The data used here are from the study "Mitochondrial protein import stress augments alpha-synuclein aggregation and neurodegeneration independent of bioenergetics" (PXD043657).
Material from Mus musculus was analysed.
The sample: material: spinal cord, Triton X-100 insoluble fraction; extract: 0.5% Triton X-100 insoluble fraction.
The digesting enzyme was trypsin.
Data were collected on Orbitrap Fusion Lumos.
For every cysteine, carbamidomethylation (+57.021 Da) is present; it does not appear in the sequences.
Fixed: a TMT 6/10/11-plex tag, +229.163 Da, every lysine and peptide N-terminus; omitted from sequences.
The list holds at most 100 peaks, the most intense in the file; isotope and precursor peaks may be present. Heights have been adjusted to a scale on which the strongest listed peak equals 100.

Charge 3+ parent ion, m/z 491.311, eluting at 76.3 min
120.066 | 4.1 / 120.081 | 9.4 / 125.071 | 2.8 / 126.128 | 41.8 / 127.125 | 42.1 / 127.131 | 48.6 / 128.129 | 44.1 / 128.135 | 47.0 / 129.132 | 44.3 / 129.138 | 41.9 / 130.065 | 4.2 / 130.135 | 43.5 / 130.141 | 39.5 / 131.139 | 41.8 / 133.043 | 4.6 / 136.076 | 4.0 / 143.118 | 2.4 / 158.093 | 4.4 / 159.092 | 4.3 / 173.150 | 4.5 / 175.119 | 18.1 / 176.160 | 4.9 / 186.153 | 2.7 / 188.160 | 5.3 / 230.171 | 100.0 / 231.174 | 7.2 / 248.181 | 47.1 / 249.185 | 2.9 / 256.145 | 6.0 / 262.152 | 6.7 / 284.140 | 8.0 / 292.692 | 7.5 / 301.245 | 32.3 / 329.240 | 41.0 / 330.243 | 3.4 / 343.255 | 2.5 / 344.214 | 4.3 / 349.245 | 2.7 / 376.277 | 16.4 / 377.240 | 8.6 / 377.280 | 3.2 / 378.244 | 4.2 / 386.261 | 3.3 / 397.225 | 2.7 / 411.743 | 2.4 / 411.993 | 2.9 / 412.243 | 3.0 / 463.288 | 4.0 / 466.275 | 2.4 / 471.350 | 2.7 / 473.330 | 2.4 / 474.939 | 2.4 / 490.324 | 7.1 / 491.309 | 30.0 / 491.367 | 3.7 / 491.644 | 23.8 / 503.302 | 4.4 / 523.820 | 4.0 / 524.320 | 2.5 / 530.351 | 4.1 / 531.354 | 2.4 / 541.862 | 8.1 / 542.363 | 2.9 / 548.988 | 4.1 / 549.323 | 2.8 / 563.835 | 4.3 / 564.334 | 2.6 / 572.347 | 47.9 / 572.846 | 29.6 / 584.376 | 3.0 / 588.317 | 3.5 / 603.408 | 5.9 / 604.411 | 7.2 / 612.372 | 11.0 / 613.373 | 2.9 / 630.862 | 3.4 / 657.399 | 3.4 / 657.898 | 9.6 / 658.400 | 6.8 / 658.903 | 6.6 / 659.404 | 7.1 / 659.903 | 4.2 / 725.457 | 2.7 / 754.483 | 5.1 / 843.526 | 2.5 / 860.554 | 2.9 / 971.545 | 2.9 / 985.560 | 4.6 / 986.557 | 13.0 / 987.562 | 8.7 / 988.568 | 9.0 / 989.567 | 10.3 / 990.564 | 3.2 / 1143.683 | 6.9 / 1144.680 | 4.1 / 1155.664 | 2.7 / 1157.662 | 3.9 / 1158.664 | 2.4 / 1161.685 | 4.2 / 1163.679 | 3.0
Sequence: VPWLKQSR (confidence 0.99)
Modifications: only the fixed ones
Calculated monoisotopic mass: 1470.9077 Da
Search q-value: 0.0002
Source protein: Isoform 4 of Myelin basic protein (Mbp, P04370-4)
Location: 58-65
Organism: Mus musculus
Stretches of unproven order: none
Annotated peaks: [(230.171, "tag ion"), (127.131, "reporter ion"), (572.347, "y7^2"), (128.135, "reporter ion"), (129.132, "reporter ion"), (128.129, "reporter ion"), (130.135, "reporter ion"), (127.125, "reporter ion"), (129.138, "reporter ion"), (126.128, "reporter ion"), (131.139, "reporter ion"), (329.240, "b1"), (130.141, "reporter ion"), (301.245, "a1"), (491.309, "parent^3"), (572.846, "y7^2 M+1"), (491.644, "parent^3 M+1"), (175.119, "y1"), (612.372, "b3"), (541.862, "b5^2"), (231.174, "tag ion M+1"), (1143.683, "y7"), (262.152, "y2"), (754.483, "int(PWLK)"), (158.093, "y1-NH3"), (563.835, "y7-NH3^2"), (159.092, "imm(W)"), (1144.680, "y7 M+1"), (523.820, "y6^2"), (330.243, "b1 M+1"), (584.376, "a3"), (860.554, "y5"), (613.373, "b3 M+1"), (542.363, "b5^2 M+1"), (397.225, "int(PWL)"), (725.457, "b4"), (564.334, "y7-NH3^2 M+1"), (843.526, "y5-NH3"), (524.320, "y6^2 M+1")]